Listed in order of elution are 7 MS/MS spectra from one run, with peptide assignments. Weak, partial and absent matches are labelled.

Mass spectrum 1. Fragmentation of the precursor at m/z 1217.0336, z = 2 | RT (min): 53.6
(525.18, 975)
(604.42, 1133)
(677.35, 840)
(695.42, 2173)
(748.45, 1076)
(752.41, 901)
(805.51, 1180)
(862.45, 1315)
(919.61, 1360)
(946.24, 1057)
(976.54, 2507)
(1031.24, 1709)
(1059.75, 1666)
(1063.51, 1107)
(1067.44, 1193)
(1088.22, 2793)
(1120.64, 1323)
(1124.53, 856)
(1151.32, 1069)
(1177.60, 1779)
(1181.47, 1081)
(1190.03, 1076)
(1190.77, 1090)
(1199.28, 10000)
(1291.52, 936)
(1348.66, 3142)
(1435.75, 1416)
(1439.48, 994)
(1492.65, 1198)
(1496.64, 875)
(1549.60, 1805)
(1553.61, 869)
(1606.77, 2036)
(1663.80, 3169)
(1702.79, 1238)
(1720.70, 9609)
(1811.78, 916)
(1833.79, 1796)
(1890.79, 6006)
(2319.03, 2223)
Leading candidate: GGGSGGGLGLGGGGGSGGGGGSGGGGGSGGGGGSGR, very strong
Fragment assignments: 1720.70 y26+, 1890.79 y28+, 1663.80 y25+, 1348.66 y20+, 1088.22 y32++, 976.54 y14+, 2319.03 y34+, 695.42 b10-H2O+, 1606.77 y24+, 1549.60 y23+, 1833.79 y27+, 1177.60 y17+, 1031.24 y30++, 1059.75 y31++, 1435.75 y21+, 919.61 y13+, 1120.64 y16+, 862.45 y12+, 1702.79 y26-H2O+, 1492.65 y22+, 1067.44 b16-H2O+, 805.51 y11+, 604.42 y8+, 1063.51 y15+, 1181.47 b18-H2O+, 748.45 y10+, 1151.32 y34-H2O++, 946.24 y28++, 525.18 b8-H2O+, 1291.52 y19+, 1811.78 b28-H2O+, 752.41 b11-H2O+, 1496.64 b23-H2O+, 1553.61 b24-H2O+, 1124.53 b17-H2O+

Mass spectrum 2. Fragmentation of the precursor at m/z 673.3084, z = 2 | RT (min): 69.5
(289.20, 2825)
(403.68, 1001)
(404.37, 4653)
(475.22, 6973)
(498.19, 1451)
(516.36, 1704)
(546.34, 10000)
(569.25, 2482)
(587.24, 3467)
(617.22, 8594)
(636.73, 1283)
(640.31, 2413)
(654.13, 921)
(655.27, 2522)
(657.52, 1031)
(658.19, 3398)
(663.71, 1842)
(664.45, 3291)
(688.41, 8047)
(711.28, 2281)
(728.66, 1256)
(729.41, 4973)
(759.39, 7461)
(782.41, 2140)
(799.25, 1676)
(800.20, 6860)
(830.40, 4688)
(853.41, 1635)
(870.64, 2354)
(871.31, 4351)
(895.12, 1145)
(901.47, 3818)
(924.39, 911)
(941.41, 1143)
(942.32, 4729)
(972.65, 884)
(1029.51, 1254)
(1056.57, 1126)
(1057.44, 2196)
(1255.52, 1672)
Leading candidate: GGDSGAAAAAAAADGGR, very strong
Fragment assignments: 546.34 y6+, 617.22 y7+, 688.41 y8+, 759.39 y9+, 475.22 y5+, 800.20 b11+, 729.41 b10+, 942.32 b13+, 830.40 y10+, 404.37 y4+, 871.31 b12+, 901.47 y11+, 587.24 b8+, 658.19 b9+, 664.45 parent-H2O++, 289.20 y3+, 569.25 b8-H2O+, 640.31 b9-H2O+, 711.28 b10-H2O+, 1057.44 b14+, 782.41 b11-H2O+, 516.36 b7+, 853.41 b12-H2O+, 498.19 b7-H2O+, 1029.51 y13+, 924.39 b13-H2O+, 972.65 y12+

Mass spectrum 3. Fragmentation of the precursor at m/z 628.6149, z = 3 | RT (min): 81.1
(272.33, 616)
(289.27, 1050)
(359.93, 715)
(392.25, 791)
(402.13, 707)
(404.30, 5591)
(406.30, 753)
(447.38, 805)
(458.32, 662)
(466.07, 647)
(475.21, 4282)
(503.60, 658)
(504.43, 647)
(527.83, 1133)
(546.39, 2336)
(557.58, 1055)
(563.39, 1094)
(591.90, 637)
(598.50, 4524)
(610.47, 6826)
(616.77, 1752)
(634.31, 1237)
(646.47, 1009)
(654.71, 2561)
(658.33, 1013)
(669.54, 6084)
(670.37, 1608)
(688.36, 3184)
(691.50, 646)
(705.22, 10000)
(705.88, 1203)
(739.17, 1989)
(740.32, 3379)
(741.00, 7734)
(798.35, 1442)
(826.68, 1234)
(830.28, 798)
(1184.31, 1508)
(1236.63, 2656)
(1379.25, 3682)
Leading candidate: GGYGGFGGGSDAAAAAAAADGGR, strong
Fragment assignments: 705.22 b18++, 741.00 b19++, 669.54 b17++, 404.30 y4+, 598.50 b15++, 475.21 y5+, 688.36 y8+, 546.39 y6+, 616.77 y15++, 798.35 b20++, 634.31 b16++, 527.83 b13++, 563.39 b14++, 289.27 y3+, 392.25 b5+, 458.32 y5-NH3+, 272.33 y3-NH3+

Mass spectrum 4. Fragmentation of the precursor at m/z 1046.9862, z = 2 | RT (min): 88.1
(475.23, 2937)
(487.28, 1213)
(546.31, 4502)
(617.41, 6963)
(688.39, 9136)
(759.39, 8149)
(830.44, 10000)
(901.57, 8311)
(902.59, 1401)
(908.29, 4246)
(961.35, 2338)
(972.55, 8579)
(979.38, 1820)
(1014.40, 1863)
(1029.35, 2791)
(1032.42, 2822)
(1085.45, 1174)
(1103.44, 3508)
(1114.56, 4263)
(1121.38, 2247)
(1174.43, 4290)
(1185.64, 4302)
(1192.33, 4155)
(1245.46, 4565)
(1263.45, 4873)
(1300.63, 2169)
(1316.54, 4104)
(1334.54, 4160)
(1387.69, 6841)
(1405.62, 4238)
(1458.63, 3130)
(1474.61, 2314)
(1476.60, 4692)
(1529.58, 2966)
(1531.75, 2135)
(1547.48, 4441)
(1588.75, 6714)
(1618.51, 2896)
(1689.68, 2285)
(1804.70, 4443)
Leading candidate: GGYGGLGRGGDSSAAAAAAAADGGR, moderate / GGYGRLGGGGDSSAAAAAAAADGGR, very weak
Another sequence also explains some of the peaks.
Fragment assignments (first sequence): 830.44 y10+, 688.39 y8+, 972.55 y12+, 901.57 y11+, 759.39 y9+, 617.41 y7+, 1387.69 b17-H2O+, 1588.75 y19+, 1263.45 b15+, 1476.60 b18+, 546.31 y6+, 1804.70 b22+, 1547.48 b19+, 1174.43 b14-H2O+, 908.29 y22++, 1405.62 b17+, 1334.54 b16+, 1192.33 b14+, 1316.54 b16-H2O+, 1103.44 b13-H2O+, 1458.63 b18-H2O+, 1529.58 b19-H2O+, 475.23 y5+, 1618.51 b20+, 1689.68 b21+, 1121.38 b13+, 1300.63 y16-H2O+, 1531.75 y18+, 902.59 y11+ isotope, 487.28 b6-H2O+

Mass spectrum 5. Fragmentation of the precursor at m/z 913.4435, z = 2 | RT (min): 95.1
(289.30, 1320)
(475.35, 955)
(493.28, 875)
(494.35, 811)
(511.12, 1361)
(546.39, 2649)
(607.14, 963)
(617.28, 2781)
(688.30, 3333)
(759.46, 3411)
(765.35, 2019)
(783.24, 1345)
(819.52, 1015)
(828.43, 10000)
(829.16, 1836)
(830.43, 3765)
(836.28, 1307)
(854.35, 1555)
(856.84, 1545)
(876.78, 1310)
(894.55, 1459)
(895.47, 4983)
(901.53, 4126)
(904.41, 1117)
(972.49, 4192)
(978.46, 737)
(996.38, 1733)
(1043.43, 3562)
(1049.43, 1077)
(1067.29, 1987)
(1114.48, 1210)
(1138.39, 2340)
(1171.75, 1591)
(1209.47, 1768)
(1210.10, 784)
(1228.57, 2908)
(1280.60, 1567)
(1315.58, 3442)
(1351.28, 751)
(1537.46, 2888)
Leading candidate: LGPGGESGGAAAAAAAAAADGGR, very strong
Fragment assignments: 828.43 y21++, 972.49 y12+, 901.53 y11+, 830.43 y10+, 1043.43 y13+, 1315.58 y17+, 759.46 y9+, 688.30 y8+, 1228.57 y16+, 1537.46 b20+, 617.28 y7+, 546.39 y6+, 1138.39 b15+, 765.35 b10-H2O+, 1067.29 b14+, 1209.47 b16+, 996.38 b13+, 1171.75 y15+, 1280.60 b17+, 854.35 b11+, 856.84 y22++, 511.12 b6+, 783.24 b10+, 289.30 y3+, 836.28 b11-H2O+, 1114.48 y14+, 904.41 parent-H2O++, 1049.43 b14-H2O+, 819.52 y21-H2O++, 475.35 y5+, 493.28 b6-H2O+, 978.46 b13-H2O+

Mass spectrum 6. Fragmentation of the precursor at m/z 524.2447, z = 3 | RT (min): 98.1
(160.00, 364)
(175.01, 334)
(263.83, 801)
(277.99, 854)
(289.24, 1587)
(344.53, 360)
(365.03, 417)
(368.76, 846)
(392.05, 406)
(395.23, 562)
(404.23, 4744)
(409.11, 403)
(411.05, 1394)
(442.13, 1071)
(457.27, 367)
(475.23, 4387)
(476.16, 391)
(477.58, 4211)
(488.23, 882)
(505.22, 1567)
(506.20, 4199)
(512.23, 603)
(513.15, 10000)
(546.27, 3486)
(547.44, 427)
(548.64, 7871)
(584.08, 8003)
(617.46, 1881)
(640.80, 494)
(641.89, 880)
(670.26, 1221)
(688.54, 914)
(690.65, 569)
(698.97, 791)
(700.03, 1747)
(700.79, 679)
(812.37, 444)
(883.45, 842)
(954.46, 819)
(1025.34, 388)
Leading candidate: GPGGESGGAAAAAAAADGGR, weak / GPGGDSGAAAAAAAAADGGR, weak
Another sequence also explains some of the peaks.
Fragment assignments (first sequence): 513.15 b14++, 584.08 b16++, 548.64 b15++, 404.23 y4+, 475.23 y5+, 477.58 b13++, 546.27 y6+, 617.46 y7+, 700.03 y18-H2O++, 289.24 y3+, 670.26 b9+ or b18++, 442.13 b12++ or y11-H2O++, 688.54 y8+, 641.89 b17++, 883.45 b12+, 954.46 b13+, 698.97 b19++, 812.37 b11+, 547.44 y6+ isotope, 476.16 y5+ isotope, 175.01 y1+

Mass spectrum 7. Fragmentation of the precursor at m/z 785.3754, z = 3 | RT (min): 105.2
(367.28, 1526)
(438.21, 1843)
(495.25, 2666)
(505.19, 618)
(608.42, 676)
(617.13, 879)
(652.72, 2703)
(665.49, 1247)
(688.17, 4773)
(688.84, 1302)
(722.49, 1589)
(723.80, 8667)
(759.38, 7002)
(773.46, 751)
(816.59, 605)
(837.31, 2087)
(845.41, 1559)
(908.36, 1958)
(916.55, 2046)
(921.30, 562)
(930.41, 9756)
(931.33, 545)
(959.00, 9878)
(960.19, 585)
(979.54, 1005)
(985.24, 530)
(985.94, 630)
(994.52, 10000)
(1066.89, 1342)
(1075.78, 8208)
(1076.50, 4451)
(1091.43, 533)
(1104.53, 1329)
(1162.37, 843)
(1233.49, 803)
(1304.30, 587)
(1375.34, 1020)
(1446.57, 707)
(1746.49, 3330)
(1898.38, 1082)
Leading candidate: GGYGGLGGGSDAAAAAAAAADGGIGAYGK, very strong
Fragment assignments: 994.52 b26++, 959.00 b25++, 930.41 b24++, 723.80 b19++, 1075.78 b27++, 759.38 b20++, 688.17 b18++, 1746.49 b23+, 652.72 b17++, 495.25 y5+, 837.31 y9+, 916.55 y23-H2O++, 908.36 y10+, 438.21 y4+, 722.49 y8+, 845.41 b22++, 367.28 y3+, 1066.89 b27-H2O++, 1104.53 b28++ or y13-NH3+, 665.49 y7+, 1375.34 b18+, 979.54 y11+, 617.13 b16++, 1162.37 b15+, 1233.49 b16+, 1446.57 b19+, 608.42 y6+, 505.19 b6+, 1091.43 b14+, 985.24 b26-H2O++

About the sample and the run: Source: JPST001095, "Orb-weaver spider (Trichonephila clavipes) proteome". This one is from Trichonephila clavipes. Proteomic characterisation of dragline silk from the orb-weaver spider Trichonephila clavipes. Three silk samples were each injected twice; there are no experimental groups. Dragline silk proteins analysed by LC-MS/MS on an LTQ Orbitrap. Sample conditions: material: dragline silk. The protein sample was treated with trypsin for digestion. Instrument = LTQ Orbitrap. Fragment tolerance: 0.5 m/z.